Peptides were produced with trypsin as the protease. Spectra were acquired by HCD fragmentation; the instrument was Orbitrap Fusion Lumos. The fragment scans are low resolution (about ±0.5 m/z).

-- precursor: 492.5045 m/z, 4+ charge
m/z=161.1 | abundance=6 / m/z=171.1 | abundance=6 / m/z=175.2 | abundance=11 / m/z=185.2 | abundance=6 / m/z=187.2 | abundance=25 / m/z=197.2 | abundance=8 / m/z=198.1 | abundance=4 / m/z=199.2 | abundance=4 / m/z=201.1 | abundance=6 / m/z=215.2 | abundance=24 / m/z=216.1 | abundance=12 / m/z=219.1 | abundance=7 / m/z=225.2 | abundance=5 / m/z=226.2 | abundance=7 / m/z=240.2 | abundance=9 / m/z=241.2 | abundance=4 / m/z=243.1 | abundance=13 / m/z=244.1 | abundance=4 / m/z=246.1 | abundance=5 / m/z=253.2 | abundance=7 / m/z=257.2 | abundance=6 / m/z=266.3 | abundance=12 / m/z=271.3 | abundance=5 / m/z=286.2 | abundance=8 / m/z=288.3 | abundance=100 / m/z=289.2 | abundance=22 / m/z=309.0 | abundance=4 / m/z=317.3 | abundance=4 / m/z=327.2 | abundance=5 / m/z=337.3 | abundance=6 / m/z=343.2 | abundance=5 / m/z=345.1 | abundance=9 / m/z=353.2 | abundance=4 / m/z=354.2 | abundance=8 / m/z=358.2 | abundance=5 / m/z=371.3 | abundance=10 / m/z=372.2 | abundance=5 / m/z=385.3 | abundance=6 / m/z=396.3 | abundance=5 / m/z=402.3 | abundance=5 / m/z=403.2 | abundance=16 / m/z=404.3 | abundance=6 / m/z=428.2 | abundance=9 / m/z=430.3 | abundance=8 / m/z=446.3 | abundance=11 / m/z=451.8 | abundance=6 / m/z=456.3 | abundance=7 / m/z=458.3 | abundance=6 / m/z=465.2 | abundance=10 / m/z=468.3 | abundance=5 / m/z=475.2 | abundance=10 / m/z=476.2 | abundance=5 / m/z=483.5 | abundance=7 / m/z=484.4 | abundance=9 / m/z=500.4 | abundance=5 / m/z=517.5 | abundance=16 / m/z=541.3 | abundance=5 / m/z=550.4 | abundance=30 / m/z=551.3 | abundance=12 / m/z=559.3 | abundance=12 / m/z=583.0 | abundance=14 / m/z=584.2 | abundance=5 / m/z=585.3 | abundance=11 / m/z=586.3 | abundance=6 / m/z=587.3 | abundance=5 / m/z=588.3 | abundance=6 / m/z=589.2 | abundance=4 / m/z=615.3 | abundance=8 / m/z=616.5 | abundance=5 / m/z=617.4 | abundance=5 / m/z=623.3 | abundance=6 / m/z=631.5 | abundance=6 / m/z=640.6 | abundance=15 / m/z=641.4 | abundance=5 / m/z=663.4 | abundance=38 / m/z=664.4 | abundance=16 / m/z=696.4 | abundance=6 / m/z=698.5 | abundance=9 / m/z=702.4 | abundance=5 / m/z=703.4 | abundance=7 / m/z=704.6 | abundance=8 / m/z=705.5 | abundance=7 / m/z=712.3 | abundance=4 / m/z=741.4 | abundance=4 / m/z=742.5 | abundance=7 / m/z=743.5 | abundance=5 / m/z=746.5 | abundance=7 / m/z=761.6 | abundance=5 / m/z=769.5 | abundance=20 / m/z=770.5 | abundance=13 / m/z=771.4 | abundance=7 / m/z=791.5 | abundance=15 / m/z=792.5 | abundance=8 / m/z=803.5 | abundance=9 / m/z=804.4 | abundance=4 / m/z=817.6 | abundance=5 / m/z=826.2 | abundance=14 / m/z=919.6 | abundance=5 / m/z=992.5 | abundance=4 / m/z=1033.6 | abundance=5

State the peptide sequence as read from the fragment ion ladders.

Precursor at m/z 492.5045 and 4+, hence neutral mass 1965.989 Da.

y series from the C-terminal end, starting value H2O + H+ (19.018):
y1 175.2: +156.2 = R
y2 288.3: +113.1 = L/I
y3 403.2: +114.9 = D
y4 550.4: +147.2 = F
y5 663.4: +113.0 = L/I
y6 791.5: +128.1 = K/Q
y7 919.6: +128.1 = K/Q
y8 1033.6: +114.0 = N
Mass difference, last y ion to MH+: 933.4 = a gap that this step does not resolve

b-ion series, N-terminus onward, starting at 1.007 (a proton):
b(n) 317.3: +316.3 = perhaps C(+57.02) + R (order unknown)
b(n) 446.3: +129.0 = E
b(n) 559.3: +113.0 = L/I
b(n) 803.5: +244.2 = perhaps D + E, or F + P, or L/I + M, or M(+15.99) + P (order unknown)

From b 803.5, y 1033.6 and the neutral mass: 130.9 = M

That gives {316.3}EL{244.2}MN(K/Q)(K/Q)LFDLR; these steps do not settle the rest. Mass does not tell L from I, so L stands for either.

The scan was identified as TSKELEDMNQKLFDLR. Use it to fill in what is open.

316.3 Da is TSK, whose residues add up to 316.175.
244.2 Da is ED, whose residues add up to 244.070.
Peptide mass: 1965.983 Da (calculated).

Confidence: 99%
Ion assignments: y1 +R at 175.2, y2 +L at 288.3, y3 +D at 403.2, y4 +F at 550.4, y5 +L at 663.4, y6 +K at 791.5, y7 +Q at 919.6, y8 +N at 1033.6, y8(2+) at 517.5, y9(2+) +M at 583.0, y10(2+) +D at 640.6, y12(2+) +LE at 761.6, y13(2+) +E at 826.2, b3 +TSK at 317.3, b4 +E at 446.3, b5 +L at 559.3, b7 +ED at 803.5, y3-18 at 385.3, b2-18 at 171.1, b4-18 at 428.2, a2 at 161.1, y3+i at 404.3, y4+i at 551.3, y5+i at 664.4, y6+i at 792.5, b7+i at 804.4